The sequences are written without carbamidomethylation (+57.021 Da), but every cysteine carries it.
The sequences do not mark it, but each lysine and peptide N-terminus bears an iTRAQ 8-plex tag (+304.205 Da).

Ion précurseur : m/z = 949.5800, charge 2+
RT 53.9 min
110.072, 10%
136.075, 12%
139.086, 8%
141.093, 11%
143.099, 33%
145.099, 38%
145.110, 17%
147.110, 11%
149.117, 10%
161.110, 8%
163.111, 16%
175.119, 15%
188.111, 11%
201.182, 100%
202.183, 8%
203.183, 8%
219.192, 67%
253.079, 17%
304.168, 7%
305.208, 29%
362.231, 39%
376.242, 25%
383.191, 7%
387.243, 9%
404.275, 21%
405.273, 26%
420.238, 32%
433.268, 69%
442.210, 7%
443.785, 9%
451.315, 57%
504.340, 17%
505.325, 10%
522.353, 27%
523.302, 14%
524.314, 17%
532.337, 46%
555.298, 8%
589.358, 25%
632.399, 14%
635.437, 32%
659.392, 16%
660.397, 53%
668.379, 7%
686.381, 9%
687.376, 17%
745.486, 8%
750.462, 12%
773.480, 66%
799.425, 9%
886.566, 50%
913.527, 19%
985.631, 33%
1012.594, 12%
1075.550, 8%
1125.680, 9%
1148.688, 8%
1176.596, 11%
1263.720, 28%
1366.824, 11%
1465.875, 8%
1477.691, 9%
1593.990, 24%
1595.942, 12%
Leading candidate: GAVGALLVYDIAK (0.99)
Share of listed intensity explained: 50%
Cleavages seen: 12 of 12
From protein: Zinc transporter ZIP1 (C7M84_013315, A0A423SW99)
Location: 294-306
Measured neutral mass: 1897.145 Da
Residues the ladder does not order: none
Fragment matches: 451.315 y1, 522.353 y2, 635.437 y3, 750.462 y4, 913.527 y5, 1012.594 y6, 1125.680 y7, 1366.824 y10, 1465.875 y11, 362.231 b1, 433.268 b2, 532.337 b3, 589.358 b4, 660.397 b5, 773.480 b6, 886.566 b7, 985.631 b8, 1148.688 b9, 1263.720 b10, 505.325 y2-NH3, 405.273 a2, 504.340 a3, 632.399 a5, 745.486 a6, 136.075 immonium Y

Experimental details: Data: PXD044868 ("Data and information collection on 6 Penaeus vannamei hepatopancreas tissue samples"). Sample origin: Penaeus vannamei. enzyme=trypsin. The mass spectrometer used for acquisition was Q Exactive HF.